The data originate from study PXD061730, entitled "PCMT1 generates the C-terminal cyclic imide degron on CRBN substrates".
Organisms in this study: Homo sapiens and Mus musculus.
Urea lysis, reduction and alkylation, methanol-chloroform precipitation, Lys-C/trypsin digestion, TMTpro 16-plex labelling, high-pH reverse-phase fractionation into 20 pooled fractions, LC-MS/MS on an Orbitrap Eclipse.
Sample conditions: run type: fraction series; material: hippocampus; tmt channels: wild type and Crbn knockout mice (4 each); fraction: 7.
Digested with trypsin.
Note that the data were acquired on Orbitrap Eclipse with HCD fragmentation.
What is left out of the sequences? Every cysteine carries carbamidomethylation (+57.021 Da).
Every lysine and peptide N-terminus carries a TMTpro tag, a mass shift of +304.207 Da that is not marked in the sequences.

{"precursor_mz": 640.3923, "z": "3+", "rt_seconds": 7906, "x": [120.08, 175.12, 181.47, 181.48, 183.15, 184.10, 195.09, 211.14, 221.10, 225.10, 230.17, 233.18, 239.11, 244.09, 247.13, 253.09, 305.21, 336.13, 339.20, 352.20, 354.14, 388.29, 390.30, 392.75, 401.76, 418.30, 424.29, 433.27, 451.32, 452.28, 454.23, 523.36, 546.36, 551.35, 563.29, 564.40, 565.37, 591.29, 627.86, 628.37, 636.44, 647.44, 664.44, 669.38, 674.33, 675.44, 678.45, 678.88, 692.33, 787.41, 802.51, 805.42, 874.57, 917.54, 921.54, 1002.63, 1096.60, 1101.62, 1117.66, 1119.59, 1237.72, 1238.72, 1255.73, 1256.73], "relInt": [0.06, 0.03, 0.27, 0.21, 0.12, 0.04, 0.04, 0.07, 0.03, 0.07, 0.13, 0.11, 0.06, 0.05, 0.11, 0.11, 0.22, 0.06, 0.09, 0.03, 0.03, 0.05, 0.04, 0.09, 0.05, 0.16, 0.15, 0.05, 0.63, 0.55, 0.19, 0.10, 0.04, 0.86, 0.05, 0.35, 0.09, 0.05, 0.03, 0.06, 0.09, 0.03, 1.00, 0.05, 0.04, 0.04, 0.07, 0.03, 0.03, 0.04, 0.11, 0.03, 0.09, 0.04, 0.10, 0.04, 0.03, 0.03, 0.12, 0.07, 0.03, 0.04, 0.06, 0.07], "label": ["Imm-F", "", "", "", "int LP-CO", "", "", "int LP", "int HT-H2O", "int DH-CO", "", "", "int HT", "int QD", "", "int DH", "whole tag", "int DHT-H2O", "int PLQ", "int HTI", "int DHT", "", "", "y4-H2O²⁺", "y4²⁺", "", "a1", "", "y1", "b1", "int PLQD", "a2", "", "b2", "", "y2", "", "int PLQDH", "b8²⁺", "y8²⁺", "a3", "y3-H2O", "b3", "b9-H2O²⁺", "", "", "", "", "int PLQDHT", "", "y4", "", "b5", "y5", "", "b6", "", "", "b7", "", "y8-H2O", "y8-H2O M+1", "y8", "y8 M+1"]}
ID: FVLPLQDHTIK
Match probability: 0.99
Other possibilities: none found
PTMs: only the fixed ones; Chemical formula: C78[13C]14H149N17[15N]4O22; Cleavages seen: 9 of 10; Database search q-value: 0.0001; Precursor neutral mass: 1918.155 Da; Order not shown by the fragments: P4-L5